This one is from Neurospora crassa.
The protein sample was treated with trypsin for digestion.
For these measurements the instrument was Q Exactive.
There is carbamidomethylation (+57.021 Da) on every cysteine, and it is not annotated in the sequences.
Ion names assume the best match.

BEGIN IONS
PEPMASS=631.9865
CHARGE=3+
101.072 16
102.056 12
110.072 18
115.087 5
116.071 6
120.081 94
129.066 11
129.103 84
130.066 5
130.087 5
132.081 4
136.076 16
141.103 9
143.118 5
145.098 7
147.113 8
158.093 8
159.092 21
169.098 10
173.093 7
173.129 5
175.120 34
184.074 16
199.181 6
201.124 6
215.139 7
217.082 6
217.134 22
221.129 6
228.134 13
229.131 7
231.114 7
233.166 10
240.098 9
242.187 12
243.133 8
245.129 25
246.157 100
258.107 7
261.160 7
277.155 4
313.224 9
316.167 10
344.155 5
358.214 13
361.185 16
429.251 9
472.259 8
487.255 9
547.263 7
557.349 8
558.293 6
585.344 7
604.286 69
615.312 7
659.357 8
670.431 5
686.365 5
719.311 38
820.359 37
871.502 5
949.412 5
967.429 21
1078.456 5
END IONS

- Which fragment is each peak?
  101.07 imm Q | 102.06 imm E | 120.08 imm F | 141.10 int AP-CO | 158.09 y1-NH3 | 159.09 imm W | 169.10 int AP | 175.12 y1 | 215.14 int LE-CO | 217.08 int TD | 217.13 int PF-CO | 229.13 y2-NH3 | 233.17 int FL-CO | 240.10 int EQ-H2O | 242.19 b2 | 243.13 int LE | 245.13 int PF | 246.16 y2 | 258.11 int EQ | 261.16 int FL | 313.22 b3 | 316.17 int APF | 344.16 y3-NH3 | 358.21 int PFL | 361.19 y3 | 429.25 int APFL | 487.26 int PFLE | 547.26 y4 | 557.35 b5 | 604.29 y5 | 615.31 int PFLEQ | 670.43 b6 | 719.31 y6 | 820.36 y7 | 949.41 y8-H2O | 967.43 y8 | 1078.46 y9-NH3

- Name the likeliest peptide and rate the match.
  1. LKAPFLEQFTDGWDAR (firm)

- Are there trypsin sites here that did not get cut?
  Count: 1. Location: after K2.

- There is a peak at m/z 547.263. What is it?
  m/z 547.263 is due to y4, that is, the last 4 residues (WDAR), charge 1+.

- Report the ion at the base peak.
  m/z 246.157 is due to y2, that is, the last 2 residues (AR), charge 1+.